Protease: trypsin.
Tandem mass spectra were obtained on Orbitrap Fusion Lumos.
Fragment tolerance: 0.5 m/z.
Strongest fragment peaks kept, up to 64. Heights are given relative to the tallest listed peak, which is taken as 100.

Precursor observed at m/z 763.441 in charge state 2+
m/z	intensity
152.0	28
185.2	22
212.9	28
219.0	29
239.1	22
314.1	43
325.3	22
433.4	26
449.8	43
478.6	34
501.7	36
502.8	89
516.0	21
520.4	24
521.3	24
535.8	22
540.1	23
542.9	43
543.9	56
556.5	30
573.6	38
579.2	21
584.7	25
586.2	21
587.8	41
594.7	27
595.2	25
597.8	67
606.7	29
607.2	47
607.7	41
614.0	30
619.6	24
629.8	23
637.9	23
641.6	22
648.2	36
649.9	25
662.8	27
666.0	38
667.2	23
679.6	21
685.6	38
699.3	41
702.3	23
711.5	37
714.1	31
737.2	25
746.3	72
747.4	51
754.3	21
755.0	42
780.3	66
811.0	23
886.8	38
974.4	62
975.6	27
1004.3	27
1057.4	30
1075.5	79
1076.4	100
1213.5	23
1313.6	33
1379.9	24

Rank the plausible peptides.
VLTHTDIPVIVYR
How sure: 0.99

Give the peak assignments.
y9 (1075.5), y6 (746.3), b7 (780.3), y8 (974.4), y10 2+ (607.2), b3 (314.1), y11 (1313.6), b2 (212.9), b11 2+ (594.7), b6 (667.2), a2 (185.2), precursor-H2O 2+ (754.3)

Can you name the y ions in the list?
y6, y8, y9, y10 and y11.

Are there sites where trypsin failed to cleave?
No site was missed.

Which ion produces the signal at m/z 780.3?
You are looking at b7 at m/z 780.3, which corresponds to the first 7 residues (VLTHTDI), charge 1+.